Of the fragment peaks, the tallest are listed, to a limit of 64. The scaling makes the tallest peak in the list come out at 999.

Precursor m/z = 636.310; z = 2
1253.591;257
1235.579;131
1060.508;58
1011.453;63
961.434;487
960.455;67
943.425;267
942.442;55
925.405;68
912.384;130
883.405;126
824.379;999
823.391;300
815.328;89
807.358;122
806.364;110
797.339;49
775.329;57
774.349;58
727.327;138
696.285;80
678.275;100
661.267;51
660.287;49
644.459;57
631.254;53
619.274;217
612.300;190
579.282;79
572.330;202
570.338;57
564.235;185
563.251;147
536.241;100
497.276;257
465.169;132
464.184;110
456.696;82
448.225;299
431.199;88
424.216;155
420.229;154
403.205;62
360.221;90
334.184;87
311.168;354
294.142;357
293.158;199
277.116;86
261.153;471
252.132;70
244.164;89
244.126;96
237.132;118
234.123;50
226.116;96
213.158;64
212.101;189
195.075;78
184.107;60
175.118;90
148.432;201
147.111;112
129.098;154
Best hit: NPVHPN(deam)DHVNK
Confidence in the match: 0.98
Formula: C54H82N18O18 | Theoretical neutral mass: 1270.6054 Da | Backbone bonds with an ion: 10 of 10 | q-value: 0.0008 | Protein match: fumarate hydratase (g.2421, A0A1B6G2S9) | Position in protein: 151-161 | Measured neutral mass: 1270.605 Da
Marked peaks:
| m/z | ion |
|---|---|
| 147.111 | y1 |
| 261.153 | y2 |
| 360.221 | y3 |
| 497.276 | y4 |
| 612.300 | y5 |
| 727.327 | y6 |
| 824.379 | y7 |
| 961.434 | y8 |
| 1060.508 | y9 |
| 579.282 | y10 2+ |
| 212.101 | b2 |
| 311.168 | b3 |
| 448.225 | b4 |
| 775.329 | b7 |
| 912.384 | b8 |
| 456.696 | b8 2+ |
| 1011.453 | b9 |
| 563.251 | b10 2+ |
| 244.126 | y2-NH3 |
| 806.364 | y7-H2O |
| 807.358 | y7-NH3 |
| 943.425 | y8-H2O |
| 195.075 | b2-NH3 |
| 293.158 | b3-H2O |
| 294.142 | b3-NH3 |
| 431.199 | b4-NH3 |
| 184.107 | a2 |
| 420.229 | a4 |
| 237.132 | int VH |
| 334.184 | int PVH |
| 465.169 | int HPN(deam)D |
| 564.235 | int PN(deam)DHV |
| 678.275 | int PN(deam)DHVN |

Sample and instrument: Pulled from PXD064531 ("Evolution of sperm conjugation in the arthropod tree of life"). The study traces how sperm conjugation evolved across arthropods and uses comparative proteomics of spermatostyles (sperm conjugate structures) from true bugs to test for molecular convergence with beetles. Spermatostyles pooled from several males were prepared in two replicate samples per species, each split into four gel slices. Proteins were cut into peptides with trypsin. Source instrument: Orbitrap Fusion Lumos.